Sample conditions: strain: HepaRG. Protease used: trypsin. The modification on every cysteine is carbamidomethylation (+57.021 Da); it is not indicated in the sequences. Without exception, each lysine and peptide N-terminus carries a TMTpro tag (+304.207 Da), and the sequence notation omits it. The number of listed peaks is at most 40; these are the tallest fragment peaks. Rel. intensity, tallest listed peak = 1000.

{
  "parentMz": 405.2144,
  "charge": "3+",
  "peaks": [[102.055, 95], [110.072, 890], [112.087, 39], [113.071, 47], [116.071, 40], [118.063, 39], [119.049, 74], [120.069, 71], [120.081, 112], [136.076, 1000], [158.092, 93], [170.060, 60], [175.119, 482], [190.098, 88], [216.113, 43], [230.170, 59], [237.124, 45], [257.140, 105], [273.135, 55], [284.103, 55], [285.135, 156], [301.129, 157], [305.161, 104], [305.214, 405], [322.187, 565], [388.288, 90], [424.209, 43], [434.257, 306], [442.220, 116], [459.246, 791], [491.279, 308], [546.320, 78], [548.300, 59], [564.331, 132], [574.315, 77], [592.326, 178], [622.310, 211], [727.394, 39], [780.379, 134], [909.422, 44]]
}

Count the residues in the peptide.
7 residues in total.

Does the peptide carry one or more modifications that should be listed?
Modifications to report: none.

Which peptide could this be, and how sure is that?
1) EGTYHFR [very high]

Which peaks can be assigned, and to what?
136.076 imm. Y, 110.072 imm. H, 459.246 y(3), 322.187 y(2), 175.119 y(1), 305.214 cleaved tag, 491.279 b(2), 434.257 b(1), 622.310 y(4), 592.326 b(3), 301.129 int YH, 285.135 int HF, 780.379 y(6), 564.331 a(3), 442.220 y(3)-NH3, 120.081 imm. F, 257.140 int HF-CO, 305.161 y(2)-NH3, 102.055 imm. E, 158.092 y(1)-NH3, 574.315 b(3)-H2O, 273.135 int YH-CO, 112.087 imm. R-NH3